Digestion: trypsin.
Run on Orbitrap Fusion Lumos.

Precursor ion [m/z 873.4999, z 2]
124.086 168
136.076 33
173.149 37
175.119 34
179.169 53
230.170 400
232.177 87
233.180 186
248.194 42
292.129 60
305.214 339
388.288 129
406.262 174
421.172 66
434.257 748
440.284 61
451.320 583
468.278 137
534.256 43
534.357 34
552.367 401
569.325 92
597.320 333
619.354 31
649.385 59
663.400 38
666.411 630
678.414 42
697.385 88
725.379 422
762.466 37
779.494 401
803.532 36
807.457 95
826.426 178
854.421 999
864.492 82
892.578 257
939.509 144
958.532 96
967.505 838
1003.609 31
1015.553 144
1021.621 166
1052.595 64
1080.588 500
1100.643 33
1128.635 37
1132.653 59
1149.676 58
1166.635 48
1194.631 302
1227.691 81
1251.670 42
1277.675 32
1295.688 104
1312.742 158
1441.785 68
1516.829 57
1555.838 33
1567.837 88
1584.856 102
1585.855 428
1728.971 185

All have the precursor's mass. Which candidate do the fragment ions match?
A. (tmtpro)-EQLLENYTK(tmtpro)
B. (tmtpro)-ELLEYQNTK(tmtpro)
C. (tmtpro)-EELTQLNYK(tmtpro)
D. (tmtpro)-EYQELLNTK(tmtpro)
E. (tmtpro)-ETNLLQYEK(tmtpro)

(tmtpro)-EYQELLNTK(tmtpro) (D). Matched fragment ions of the b and y series: 7 for A, 8 for B, 4 for C, 16 for D and 5 for E.

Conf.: 99%
Annotated peaks: immonium Y 136.08, int(YQ) 292.13, cleaved tag 305.21, a1 406.26, int(YQE) 421.17, b1 434.26, y1 451.32, int(YQEL) 534.26, y2-H2O 534.36, y2 552.37, a2 569.33, b2 597.32, y3-NH3 649.39, y3 666.41, a3 697.39, b3 725.38, y4-NH3 762.47, y4 779.49, a4 826.43, b4 854.42, precursor-H2O^2 864.49, y5 892.58, a5 939.51, b5 967.51, y6-H2O 1003.61, y6 1021.62, a6 1052.60, b6 1080.59, y7-NH3 1132.65, y7 1149.68, a7 1166.64, b7 1194.63, b8-H2O 1277.68, b8 1295.69, y8 1312.74